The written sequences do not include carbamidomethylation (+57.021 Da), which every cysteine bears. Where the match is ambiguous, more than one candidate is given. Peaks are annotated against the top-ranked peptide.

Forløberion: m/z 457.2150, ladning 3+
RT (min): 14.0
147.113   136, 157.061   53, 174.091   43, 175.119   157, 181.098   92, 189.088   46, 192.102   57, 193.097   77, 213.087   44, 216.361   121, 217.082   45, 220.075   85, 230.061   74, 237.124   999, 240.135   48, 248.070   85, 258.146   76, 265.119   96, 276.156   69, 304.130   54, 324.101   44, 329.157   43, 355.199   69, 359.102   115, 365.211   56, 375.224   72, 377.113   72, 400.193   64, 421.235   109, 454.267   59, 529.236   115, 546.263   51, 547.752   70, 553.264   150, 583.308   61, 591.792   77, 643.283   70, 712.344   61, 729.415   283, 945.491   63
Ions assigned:
147.113: y1
276.156: y2
375.224: y3
729.415: y6
365.211: y6(2+)
945.491: y8
553.264: y9(2+)
265.119: b2
547.752: b9(2+)
258.146: y2-H2O
237.124: a2
189.088: int. SE-CO
217.082: int. SE
220.075: int. CS-CO
230.061: int. CS-H2O
248.070: int. CS
324.101: int. YC
355.199: int. PEK
359.102: int. CSE-H2O
377.113: int. CSE
454.267: int. PEKV
583.308: int. PEKVE
Peptide call: TYCSEPEKVEK, 0.99
Mods: only the fixed ones
Elemental formula: C58H92N14O22S
Calculated mass: 1368.6231 Da
Share of listed intensity explained: 68%
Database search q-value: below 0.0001
Protein: ferroxidase (CP, A0A3Q1NJB1)
Position in protein: 238-248
Organism: Bos taurus
Residues the ladder does not order: T1-Y2, S4-E5, P6-K8

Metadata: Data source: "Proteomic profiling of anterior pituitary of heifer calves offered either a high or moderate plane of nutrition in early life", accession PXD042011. Material from Bos taurus was analysed. Experimental condition: material: anterior pituitary; time: 21 weeks of age. For digestion, trypsin was used. The instrument in this experiment was Q Exactive HF; ions were fragmented by HCD.